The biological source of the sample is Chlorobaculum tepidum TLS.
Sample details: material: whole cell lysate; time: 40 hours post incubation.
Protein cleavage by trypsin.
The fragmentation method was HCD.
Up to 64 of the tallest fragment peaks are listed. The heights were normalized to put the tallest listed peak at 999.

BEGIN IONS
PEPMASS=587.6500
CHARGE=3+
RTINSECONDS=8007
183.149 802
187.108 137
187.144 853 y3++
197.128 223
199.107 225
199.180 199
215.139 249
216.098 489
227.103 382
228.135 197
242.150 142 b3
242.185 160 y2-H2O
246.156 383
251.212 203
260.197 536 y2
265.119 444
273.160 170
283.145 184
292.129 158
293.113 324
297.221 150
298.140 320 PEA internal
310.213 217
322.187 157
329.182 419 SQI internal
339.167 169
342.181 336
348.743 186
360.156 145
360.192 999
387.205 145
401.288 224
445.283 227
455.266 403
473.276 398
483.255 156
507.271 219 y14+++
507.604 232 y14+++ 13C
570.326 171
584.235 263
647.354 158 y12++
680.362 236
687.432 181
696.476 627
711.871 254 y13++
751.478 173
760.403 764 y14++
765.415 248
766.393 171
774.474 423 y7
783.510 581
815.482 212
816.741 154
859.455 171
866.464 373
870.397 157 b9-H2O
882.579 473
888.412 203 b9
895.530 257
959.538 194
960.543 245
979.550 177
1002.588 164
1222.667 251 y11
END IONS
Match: GALPEAPETVSVSQIIK with a sodium ion in place of a proton (+21.982 Da); the site is not settled
Confidence in the match: 0.90
Protein match: Peptidyl-prolyl cis-trans isomerase SurA (surA, Q8KAA2)
Location: 168-184
Protein's organism: Chlorobaculum tepidum
Observed mass: 1759.928 Da